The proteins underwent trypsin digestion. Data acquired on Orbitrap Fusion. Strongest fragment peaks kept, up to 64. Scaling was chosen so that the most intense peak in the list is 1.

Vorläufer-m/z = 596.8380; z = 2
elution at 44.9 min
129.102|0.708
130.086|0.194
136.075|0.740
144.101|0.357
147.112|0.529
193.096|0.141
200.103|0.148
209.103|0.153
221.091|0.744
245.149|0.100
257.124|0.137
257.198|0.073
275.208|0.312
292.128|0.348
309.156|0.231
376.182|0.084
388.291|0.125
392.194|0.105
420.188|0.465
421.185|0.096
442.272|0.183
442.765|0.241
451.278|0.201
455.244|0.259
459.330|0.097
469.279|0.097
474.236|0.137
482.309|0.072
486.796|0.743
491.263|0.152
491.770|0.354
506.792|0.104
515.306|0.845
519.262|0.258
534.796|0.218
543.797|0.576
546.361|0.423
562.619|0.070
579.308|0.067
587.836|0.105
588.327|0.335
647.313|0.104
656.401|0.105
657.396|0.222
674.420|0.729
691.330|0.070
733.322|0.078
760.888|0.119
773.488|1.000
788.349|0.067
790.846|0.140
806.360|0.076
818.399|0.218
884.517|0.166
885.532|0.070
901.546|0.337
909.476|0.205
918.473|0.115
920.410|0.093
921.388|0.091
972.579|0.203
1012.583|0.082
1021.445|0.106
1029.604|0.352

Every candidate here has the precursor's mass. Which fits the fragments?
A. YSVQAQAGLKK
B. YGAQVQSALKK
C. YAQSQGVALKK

Select B (YGAQVQSALKK).

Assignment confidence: confident, 99%
Identified fragments:
147.112	y1
275.208	y2
388.291	y3
459.330	y4
546.361	y5
674.420	y6
773.488	y7
901.546	y8
451.278	y8^2
972.579	y9
486.796	y9^2
1029.604	y10
515.306	y10^2
221.091	b2
292.128	b3
420.188	b4
519.262	b5
647.313	b6
918.473	b9
129.102	y1-H2O
130.086	y1-NH3
257.198	y2-H2O
656.401	y6-H2O
657.396	y6-NH3
884.517	y8-NH3
442.272	y8-H2O^2
442.765	y8-NH3^2
1012.583	y10-NH3
506.792	y10-NH3^2
788.349	b8-NH3
193.096	a2
392.194	a4
491.263	a5
587.836	precursor-H2O^2
588.327	precursor-NH3^2
200.103	AQ internal
257.124	GAQ internal
136.075	Y immonium